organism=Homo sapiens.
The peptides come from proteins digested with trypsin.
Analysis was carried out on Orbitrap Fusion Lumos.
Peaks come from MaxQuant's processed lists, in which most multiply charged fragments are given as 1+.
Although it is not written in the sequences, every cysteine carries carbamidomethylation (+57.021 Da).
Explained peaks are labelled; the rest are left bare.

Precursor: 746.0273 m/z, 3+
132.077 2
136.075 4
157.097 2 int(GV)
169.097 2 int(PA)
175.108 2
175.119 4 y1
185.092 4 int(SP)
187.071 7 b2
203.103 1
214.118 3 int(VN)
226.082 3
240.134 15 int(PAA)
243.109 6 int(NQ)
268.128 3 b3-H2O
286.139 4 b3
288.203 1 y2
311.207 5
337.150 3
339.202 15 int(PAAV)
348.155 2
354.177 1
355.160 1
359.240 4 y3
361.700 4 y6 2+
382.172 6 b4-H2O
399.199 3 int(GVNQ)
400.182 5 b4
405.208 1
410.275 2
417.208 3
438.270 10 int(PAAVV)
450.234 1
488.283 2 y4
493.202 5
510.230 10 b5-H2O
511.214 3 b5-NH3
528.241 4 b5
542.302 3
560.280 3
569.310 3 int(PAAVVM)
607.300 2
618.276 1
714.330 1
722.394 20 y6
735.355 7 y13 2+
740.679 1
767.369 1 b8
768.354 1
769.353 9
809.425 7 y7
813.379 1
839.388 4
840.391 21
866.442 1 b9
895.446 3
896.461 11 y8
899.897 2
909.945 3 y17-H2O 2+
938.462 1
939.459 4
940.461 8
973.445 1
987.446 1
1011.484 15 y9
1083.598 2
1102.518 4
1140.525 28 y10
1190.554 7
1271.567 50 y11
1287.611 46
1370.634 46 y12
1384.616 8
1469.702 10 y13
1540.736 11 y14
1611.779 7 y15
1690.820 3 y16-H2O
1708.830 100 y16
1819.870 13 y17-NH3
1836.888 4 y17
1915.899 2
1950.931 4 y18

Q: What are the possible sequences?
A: EGVNQPAAVVMEDSSPHEALR
Reliability: 99%
Competing matches: none found

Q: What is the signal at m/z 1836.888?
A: m/z 1836.888 is assigned as y17, that is, the last 17 residues (QPAAVVMEDSSPHEALR), charge 1+.